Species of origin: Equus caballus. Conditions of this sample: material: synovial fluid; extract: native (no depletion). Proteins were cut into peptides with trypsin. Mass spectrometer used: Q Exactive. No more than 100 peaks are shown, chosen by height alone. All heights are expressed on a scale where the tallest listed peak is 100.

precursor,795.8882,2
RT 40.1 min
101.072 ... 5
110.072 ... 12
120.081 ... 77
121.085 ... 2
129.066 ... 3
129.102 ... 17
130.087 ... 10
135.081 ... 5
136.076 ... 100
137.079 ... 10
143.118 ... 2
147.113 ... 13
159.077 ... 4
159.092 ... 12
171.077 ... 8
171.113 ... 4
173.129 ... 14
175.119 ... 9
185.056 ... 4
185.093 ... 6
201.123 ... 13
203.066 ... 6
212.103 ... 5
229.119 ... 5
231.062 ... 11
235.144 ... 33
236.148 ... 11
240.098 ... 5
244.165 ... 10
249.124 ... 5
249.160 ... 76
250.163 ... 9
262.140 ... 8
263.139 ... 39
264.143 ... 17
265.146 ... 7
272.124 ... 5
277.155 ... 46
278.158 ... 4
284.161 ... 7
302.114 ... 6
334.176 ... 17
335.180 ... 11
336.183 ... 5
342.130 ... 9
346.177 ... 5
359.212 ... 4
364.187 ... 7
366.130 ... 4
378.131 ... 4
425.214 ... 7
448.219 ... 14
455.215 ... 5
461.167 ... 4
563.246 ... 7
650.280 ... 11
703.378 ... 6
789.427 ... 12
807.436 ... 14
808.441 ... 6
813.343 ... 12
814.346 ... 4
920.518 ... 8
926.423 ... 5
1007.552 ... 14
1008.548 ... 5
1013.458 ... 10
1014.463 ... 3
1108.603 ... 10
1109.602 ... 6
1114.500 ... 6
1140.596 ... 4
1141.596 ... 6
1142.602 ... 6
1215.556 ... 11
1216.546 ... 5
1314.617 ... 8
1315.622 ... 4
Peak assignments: 136.076 = imm(Y) | 249.160 = a2 | 277.155 = b2 | 263.139 = YV internal | 235.144 = YV-CO internal | 264.143 = YV internal isotope | 129.102 = y1-H2O | 448.219 = y3 | 173.129 = VT-CO internal | 201.123 = VT internal | 147.113 = y1 | 813.343 = y6 | 159.092 = imm(W) | 650.280 = y5 | 1215.556 = y10 | 236.148 = YV-CO internal isotope | 137.079 = imm(Y) isotope | 1013.458 = y8 | 130.087 = y1-NH3 | 250.163 = a2 isotope | 1314.617 = y11 | 262.140 = y2 | 563.246 = y4 | 265.146 = YV internal 2nd isotope | 364.187 = YVT internal | 1114.500 = y9 | 302.114 = DW internal | 203.066 = SD internal | 926.423 = y7 | 346.177 = YVT-H2O internal | 278.158 = b2 isotope | 185.056 = SD-H2O internal | 814.346 = y6 isotope | 366.130 = YSD internal | 1315.622 = y11 isotope | 1014.463 = y8 isotope
Best candidate: IYVTTSLYSDWDK (confident, 99%)
Elemental formula: C74H107N15O24 | Calculated mass: 1589.7613 Da | Backbone bonds with an ion: 11 of 12 | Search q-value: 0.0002 | Source protein: Methanethiol oxidase (SELENBP1, F7CI32) | Residues the ladder does not order: I1-Y2